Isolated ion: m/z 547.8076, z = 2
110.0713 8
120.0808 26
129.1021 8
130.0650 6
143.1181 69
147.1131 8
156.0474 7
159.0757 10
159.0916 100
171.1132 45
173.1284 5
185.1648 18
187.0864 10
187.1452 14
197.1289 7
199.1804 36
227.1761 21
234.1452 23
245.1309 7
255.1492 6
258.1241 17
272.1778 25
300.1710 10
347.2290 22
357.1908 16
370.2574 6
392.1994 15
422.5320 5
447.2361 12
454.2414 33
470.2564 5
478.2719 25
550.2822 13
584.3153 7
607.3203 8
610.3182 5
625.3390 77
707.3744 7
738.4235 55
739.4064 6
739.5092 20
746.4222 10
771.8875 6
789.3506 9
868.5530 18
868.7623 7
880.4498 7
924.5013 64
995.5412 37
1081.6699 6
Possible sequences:
#1 VAWLFMLSK (very high)
PTMs: none; Backbone bonds with an ion: 8 of 8; Protein: Very long chain fatty acid elongase 1 (Elovl1, Q9JLJ5); Organism: Mus musculus; Stretches of unproven order: none
Assigned peaks:
m/z 159.0916: immonium W
m/z 625.3390: y5
m/z 143.1181: a2
m/z 924.5013: y7
m/z 738.4235: y6
m/z 171.1132: b2
m/z 995.5412: y8
m/z 454.2414: y7-NH3^2+
m/z 120.0808: immonium F
m/z 478.2719: y4
m/z 272.1778: internal-WL-CO
m/z 234.1452: y2
m/z 347.2290: y3
m/z 258.1241: internal-AW
m/z 357.1908: b3
m/z 392.1994: internal-LFM
m/z 300.1710: internal-WL
m/z 129.1021: y1-H2O
m/z 147.1131: y1
m/z 245.1309: internal-ML

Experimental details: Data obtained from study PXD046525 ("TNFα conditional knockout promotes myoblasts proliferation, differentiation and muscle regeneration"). Sample source (organism): Mus musculus. Experimental condition: material: primary myoblasts; genotype: floxed control (Tnf flox); time: 2 days differentiation; extract: nuclear protein fraction. Enzyme used for proteolysis: trypsin. Note that the data were acquired on Orbitrap Exploris 480 with HCD fragmentation.